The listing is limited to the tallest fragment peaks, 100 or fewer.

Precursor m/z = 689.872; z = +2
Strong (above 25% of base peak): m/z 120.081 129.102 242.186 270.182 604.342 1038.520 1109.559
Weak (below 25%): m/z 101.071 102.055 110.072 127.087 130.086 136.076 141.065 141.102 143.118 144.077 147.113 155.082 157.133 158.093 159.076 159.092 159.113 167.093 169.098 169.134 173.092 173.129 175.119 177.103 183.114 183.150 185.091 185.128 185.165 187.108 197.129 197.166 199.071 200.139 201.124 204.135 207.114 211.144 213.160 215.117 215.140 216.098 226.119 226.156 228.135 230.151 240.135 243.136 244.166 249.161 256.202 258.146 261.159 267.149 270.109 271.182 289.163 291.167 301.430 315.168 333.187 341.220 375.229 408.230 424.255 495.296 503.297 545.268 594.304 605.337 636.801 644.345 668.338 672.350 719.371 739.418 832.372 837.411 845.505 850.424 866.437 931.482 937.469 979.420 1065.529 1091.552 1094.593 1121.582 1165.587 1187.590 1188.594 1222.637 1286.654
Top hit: [+57.0215]-VLATAFDTTLGGR
Probability: 75%
Precursor neutral mass: 1377.729 Da
Marked peaks: 175.119 = y1 | 289.163 = y3 | 503.297 = y5 | 604.342 = y6 | 719.371 = y7 | 866.437 = y8 | 937.469 = y9 | 1038.520 = y10 | 1109.559 = y11 | 1222.637 = y12 | 270.182 = b2 | 341.220 = b3 | 158.093 = y1-NH3 | 215.117 = y2-NH3 | 1091.552 = y11-H2O | 424.255 = b4-H2O | 495.296 = b5-H2O | 129.102 = a1 | 242.186 = a2 | 155.082 = internal AT-H2O | 157.133 = internal LA-CO | 173.092 = internal AT | 185.128 = internal LA | 197.129 = internal TL-H2O | 215.140 = internal TL | 228.135 = internal LGG | 120.081 = immonium F

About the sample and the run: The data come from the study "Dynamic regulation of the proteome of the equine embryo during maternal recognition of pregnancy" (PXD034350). The analysed material came from Equus caballus. Experimental condition: material: embryo (conceptus). Enzyme used for proteolysis: trypsin. MS/MS on Q Exactive HF, fragmentation by HCD.